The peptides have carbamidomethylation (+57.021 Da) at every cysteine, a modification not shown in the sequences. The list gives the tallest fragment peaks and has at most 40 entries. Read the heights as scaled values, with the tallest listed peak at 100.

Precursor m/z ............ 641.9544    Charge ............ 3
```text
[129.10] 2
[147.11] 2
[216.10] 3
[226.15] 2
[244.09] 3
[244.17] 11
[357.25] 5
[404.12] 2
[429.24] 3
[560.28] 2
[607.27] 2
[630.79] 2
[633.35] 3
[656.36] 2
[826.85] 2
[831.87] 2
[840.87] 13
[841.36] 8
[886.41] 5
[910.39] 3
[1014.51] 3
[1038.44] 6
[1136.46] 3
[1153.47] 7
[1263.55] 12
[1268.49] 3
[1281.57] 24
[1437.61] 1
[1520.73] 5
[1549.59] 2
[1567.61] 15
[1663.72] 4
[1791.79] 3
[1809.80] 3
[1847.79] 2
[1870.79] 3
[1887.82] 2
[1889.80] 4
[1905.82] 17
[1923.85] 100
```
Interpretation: none found
Observed mass: 1922.841 Da

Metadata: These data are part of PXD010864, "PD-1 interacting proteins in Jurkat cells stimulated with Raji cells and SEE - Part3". Species of origin: Homo sapiens. The sample: strain: Jurkat T cells with Raji B cells; material: cell lysate; extract: Strep-Tactin affinity purification of PD-1 complexes. Enzyme used for proteolysis: trypsin. Acquisition instrument: Orbitrap Fusion Lumos. Where isotope peaks gave a fragment's charge, it was converted to its singly charged m/z.